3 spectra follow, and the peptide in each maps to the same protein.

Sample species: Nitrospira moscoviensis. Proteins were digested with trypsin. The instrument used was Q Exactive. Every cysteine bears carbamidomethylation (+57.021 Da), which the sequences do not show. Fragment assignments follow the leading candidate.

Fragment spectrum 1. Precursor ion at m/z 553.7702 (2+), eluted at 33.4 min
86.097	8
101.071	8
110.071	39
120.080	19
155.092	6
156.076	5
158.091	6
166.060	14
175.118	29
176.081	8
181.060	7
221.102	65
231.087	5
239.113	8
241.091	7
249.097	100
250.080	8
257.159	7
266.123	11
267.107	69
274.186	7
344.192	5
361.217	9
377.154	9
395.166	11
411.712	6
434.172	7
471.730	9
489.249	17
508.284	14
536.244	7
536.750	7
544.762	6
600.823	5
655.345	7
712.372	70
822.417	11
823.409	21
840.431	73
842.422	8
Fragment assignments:
y1 175.118
y2 274.186
y3 361.217
y4 508.284
y5 655.345
y6 712.372
y7 840.431
y8^2 489.249
b2 267.107
b3 395.166
y1-NH3 158.091
y2-NH3 257.159
y3-NH3 344.192
y7-H2O 822.417
y7-NH3 823.409
y7-H2O^2 411.712
b2-H2O 249.097
b3-H2O 377.154
b4-H2O 434.172
a2 239.113
p-H2O^2 544.762
internal-HQ 266.123
Imm-Q 101.071
Imm-H 110.071
Imm-F 120.080
Rank 1: EHQGFFSVR
Confidence: 99%

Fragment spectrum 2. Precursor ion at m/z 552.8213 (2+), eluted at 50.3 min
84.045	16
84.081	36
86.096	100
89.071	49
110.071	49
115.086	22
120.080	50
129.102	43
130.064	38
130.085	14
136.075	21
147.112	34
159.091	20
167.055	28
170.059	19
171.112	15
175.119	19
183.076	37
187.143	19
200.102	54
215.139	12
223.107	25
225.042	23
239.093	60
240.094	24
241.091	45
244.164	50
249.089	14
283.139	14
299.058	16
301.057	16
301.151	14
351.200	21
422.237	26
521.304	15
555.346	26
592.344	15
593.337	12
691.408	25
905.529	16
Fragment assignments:
y1 147.112
y3 351.200
y4 422.237
y5 521.304
y6 592.344
y7 691.408
b2 200.102
b3 301.151
y1-H2O 129.102
y1-NH3 130.085
b2-NH3 183.076
b3-H2O 283.139
Imm-Q-NH3 84.045
Imm-K-NH3 84.081
Imm-L/I 86.096
Imm-F 120.080
Rank 1: AQTIVAVAGFK
Confidence: 99%

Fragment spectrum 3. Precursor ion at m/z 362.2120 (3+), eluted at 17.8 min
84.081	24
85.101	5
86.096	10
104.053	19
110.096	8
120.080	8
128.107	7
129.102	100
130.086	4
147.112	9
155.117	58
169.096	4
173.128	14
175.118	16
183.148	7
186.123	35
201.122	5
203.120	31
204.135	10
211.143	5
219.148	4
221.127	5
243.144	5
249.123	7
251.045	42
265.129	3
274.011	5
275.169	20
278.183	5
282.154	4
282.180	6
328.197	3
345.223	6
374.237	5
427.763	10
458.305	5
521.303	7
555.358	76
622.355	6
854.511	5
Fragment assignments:
y1 175.118
y3 345.223
y4 458.305
y5 555.358
y5^2 278.183
y9 854.511
y9^2 427.763
y3-NH3 328.197
a2 203.120
internal-GGK 243.144
internal-PIA 282.180
Imm-K-NH3 84.081
Imm-L/I 86.096
Imm-M 104.053
Rank 1: VMGGGKPIAVR
Confidence: 99%

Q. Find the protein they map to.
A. Glycine--tRNA ligase beta subunit (glyS, A0A0K2GG37).

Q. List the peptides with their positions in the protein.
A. VMGGGKPIAVR (221-231), EHQGFFSVR (313-321), AQTIVAVAGFK (542-552).

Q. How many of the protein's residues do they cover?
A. covered=31; length=736 residues; coverage=4%